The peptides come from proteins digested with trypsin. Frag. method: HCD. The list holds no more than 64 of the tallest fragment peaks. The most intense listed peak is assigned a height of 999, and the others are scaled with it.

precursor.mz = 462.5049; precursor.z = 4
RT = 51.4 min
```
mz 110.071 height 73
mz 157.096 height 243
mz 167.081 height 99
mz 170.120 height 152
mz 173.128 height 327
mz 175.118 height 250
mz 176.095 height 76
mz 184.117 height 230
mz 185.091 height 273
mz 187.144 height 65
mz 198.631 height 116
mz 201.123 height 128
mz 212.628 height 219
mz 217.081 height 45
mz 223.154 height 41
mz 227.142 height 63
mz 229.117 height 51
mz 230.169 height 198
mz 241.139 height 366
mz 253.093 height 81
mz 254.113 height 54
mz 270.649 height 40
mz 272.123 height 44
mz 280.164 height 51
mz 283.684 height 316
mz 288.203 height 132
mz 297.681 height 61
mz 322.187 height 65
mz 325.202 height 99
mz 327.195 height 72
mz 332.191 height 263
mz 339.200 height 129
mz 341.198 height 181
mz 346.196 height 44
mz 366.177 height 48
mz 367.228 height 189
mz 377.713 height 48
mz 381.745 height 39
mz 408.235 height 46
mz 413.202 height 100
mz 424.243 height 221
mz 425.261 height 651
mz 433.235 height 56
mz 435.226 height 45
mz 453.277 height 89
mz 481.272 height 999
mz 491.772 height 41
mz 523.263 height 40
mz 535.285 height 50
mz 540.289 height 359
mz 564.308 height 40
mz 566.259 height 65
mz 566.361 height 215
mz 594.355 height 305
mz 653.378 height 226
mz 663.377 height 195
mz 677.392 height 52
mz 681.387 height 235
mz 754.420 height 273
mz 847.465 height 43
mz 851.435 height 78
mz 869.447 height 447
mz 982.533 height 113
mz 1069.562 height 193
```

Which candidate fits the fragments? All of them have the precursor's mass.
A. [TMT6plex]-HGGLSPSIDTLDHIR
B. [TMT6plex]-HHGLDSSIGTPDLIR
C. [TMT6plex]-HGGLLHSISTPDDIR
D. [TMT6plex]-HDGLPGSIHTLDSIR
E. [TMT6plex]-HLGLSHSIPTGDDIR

A; [TMT6plex]-HGGLSPSIDTLDHIR. The b and y ion matches total 24 for A, 4 for B, 10 for C, 4 for D and 5 for E.

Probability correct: 0.99
Ions assigned: 110.071: immonium H | 157.096: int. SP-CO | 167.081: int. SP-H2O | 173.128: int. LS-CO | 175.118: y1 | 184.117: b1^2+ | 185.091: int. SP | 201.123: int. LS | 212.628: b2^2+ | 217.081: int. DT | 229.117: int. ID | 230.169: whole tag | 241.139: b3^2+ | 253.093: int. DH | 254.113: int. SPS-H2O | 270.649: y4^2+ | 272.123: int. SPS | 288.203: y2 | 297.681: b4^2+ | 332.191: b5-H2O^2+ | 341.198: b5^2+ | 366.177: int. LDH | 367.228: b1 | 377.713: y6^2+ | 408.235: y3-NH3 | 413.202: int. PSID | 425.261: y3 | 433.235: b7^2+ | 435.226: y7^2+ | 453.277: a3 | 481.272: b3 | 491.772: y8^2+ | 523.263: y4-NH3 | 535.285: y9^2+ | 540.289: y4 | 566.361: a4 | 594.355: b4 | 653.378: y5 | 663.377: b5-H2O | 681.387: b5 | 754.420: y6 | 847.465: b7-H2O | 851.435: y7-H2O | 869.447: y7 | 982.533: y8 | 1069.562: y9